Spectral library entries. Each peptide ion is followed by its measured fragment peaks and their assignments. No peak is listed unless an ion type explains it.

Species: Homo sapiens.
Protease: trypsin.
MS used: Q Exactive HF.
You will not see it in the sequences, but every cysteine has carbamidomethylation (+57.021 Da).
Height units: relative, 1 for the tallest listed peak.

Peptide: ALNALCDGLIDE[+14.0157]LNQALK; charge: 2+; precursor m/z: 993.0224
(129.102,0.04) y1-H2O | (147.113,0.16) y1 |
(157.134,0.27) a2 | (158.092,0.14) internal-NA-CO |
(185.129,0.32) b2 | (186.087,0.21) internal-NA |
(228.134,0.05) internal-LN | (260.195,0.12) y2 |
(299.171,1.00) b3 | (331.233,0.18) y3 |
(333.084,0.06) internal-CDG | (342.213,0.15) a4 |
(353.179,0.12) b4-NH3 | (370.209,0.79) b4 |
(442.265,0.06) y4-NH3 | (446.171,0.06) internal-LCDG |
(455.296,0.05) a5 | (459.291,0.07) y4 |
(483.290,0.17) b5 | (573.336,0.22) y5 |
(686.414,0.12) y6 | (829.472,0.20) y7 |
(944.506,0.33) y8 | (1057.588,0.36) y9 |
(1227.699,0.21) y11 | (1342.726,0.25) y12 |
(1502.755,0.24) y13
Certainty: 0.85

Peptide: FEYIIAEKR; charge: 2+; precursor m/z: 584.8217
(102.056,0.03) immonium E | (120.081,0.79) immonium F |
(136.076,0.43) immonium Y | (175.119,0.28) y1 |
(185.127,0.02) internal-IA | (249.123,0.71) a2 |
(249.159,0.26) internal-YI-CO | (265.119,0.04) internal-EY-CO |
(277.119,1.00) b2 | (277.153,0.08) internal-YI |
(286.188,0.02) y2-NH3 | (293.112,0.02) internal-EY |
(303.213,0.39) y2 | (308.692,0.06) y5++ |
(365.235,0.04) y6++ | (390.240,0.02) internal-YII |
(432.258,0.09) y3 | (440.181,0.33) b3 |
(446.766,0.10) y7++ | (502.283,0.04) y8-H2O++ |
(503.294,0.46) y4 | (511.284,0.02) y8++ |
(553.263,0.02) b4 | (599.345,0.02) y5-NH3 |
(616.378,0.97) y5 | (729.461,0.44) y6 |
(875.506,0.02) y7-NH3 | (892.525,0.80) y7 |
(1021.571,0.14) y8
Certainty: 0.99

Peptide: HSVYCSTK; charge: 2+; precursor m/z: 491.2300
(110.072,1.00) immonium H | (129.103,0.66) y1-H2O |
(130.087,0.12) y1-NH3 | (133.044,0.04) immonium C(cam) |
(136.076,0.12) immonium Y | (147.113,0.18) y1 |
(225.099,0.23) b2 | (248.162,0.05) y2 |
(324.169,0.04) b3 | (335.194,0.05) y3 |
(482.227,0.15) p-H2O++ | (482.719,0.04) p-NH3++ |
(495.226,0.13) y4 | (658.287,0.07) y5 |
(844.390,0.24) y7
Certainty: 0.99